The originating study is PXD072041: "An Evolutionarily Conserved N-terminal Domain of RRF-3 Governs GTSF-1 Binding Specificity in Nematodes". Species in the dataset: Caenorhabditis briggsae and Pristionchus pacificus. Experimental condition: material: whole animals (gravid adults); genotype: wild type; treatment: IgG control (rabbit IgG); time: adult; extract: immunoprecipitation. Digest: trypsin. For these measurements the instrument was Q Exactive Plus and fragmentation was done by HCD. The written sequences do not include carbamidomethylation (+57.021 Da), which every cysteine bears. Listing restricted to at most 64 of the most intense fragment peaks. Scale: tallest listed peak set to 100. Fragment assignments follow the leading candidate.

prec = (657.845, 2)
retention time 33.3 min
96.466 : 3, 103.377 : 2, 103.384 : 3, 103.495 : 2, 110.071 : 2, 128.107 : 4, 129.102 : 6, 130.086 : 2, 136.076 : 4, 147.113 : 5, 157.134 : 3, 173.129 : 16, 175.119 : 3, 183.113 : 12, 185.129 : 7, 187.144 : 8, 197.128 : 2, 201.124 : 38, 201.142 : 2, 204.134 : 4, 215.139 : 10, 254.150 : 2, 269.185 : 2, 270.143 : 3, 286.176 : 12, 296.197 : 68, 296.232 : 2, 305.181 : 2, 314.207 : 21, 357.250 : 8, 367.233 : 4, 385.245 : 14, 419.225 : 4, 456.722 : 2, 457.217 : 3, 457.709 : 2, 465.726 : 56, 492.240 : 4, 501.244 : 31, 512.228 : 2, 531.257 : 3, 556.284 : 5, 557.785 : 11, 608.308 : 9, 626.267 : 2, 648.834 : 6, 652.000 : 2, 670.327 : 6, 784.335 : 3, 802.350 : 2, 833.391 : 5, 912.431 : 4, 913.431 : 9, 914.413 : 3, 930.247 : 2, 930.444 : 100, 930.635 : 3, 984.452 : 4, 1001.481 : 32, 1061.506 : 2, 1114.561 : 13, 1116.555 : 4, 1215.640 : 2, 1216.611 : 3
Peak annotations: immonium H = 110.071; y1-H2O = 129.102; y1-NH3 = 130.086; immonium Y = 136.076; y1 = 147.113; int. IA-CO = 157.134; a2 = 173.129; b2-H2O = 183.113; int. IA = 185.129; int. TI-CO = 187.144; int. TI-H2O = 197.128; b2 = 201.124; y2 = 204.134; int. TI = 215.139; int. TIA = 286.176; b3-H2O = 296.197; y3 = 305.181; b3 = 314.207; a4 = 357.250; b4-H2O = 367.233; b4 = 385.245; y4 = 419.225; y8-H2O(2+) = 456.722; y8-NH3(2+) = 457.217; y8(2+) = 465.726; y9-H2O(2+) = 492.240; y9(2+) = 501.244; int. PYNH = 512.228; y5 = 556.284; y10(2+) = 557.785; y11(2+) = 608.308; int. PYNHN = 626.267; p-H2O(2+) = 648.834; y6 = 670.327; y7 = 833.391; y8-H2O = 912.431; y8 = 930.444; y9-NH3 = 984.452; y9 = 1001.481; y10 = 1114.561
Likeliest peptide: VTIAPYNHNTGK
ID confidence: firm, 99%
Modifications: none
Formula: C58H91N17O18
Monoisotopic mass: 1313.6728 Da
Bond coverage: 11 of 11
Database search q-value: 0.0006
Protein match: Fibronectin type-III domain-containing protein (WBGene00107389, A0A8R1UDF7)
Location: 3363-3374
Species: Pristionchus pacificus
Stretches of unproven order: none